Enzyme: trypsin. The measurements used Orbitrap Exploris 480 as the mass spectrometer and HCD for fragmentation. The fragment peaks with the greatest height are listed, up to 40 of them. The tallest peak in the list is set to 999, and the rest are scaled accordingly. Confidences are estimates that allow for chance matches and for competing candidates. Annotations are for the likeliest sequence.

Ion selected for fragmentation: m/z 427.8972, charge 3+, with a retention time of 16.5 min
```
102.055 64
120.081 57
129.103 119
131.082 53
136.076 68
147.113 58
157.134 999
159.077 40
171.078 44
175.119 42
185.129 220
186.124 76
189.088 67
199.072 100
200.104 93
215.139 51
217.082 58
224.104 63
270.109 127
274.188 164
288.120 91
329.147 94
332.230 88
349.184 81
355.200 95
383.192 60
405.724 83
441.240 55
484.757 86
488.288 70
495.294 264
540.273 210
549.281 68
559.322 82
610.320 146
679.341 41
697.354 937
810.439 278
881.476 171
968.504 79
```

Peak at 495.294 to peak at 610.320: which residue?
Gap of 115.026 observed, consistent with residue mass 115.027 for aspartate (D).

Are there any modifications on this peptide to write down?
The answer is no.

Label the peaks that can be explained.
E immonium = 102.055, y1-H2O+ = 129.103, int SA-CO = 131.082, Y immonium = 136.076, y1+ = 147.113, a2+ = 157.134, int SA = 159.077, b2+ = 185.129, int GK = 186.124, int ES-CO = 189.088, int ES-H2O = 199.072, int ES = 217.082, int ESA-H2O = 270.109, int ESA = 288.120, y3+ = 332.230, y6++ = 349.184, b4-H2O+ = 383.192, y7++ = 405.724, y8++ = 441.240, y9++ = 484.757, y4+ = 495.294, y10-H2O++ = 540.273, y10++ = 549.281, y5+ = 610.320, y6-H2O+ = 679.341, y6+ = 697.354, y7+ = 810.439, y8+ = 881.476, y9+ = 968.504

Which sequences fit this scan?
* AIESAISDYGKK (0.99)

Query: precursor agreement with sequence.
The computed m/z is 427.8944; the error is therefore +6.7 ppm.

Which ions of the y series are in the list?
y1, y3, y4, y5, y6, y7, y8, y9 and y10.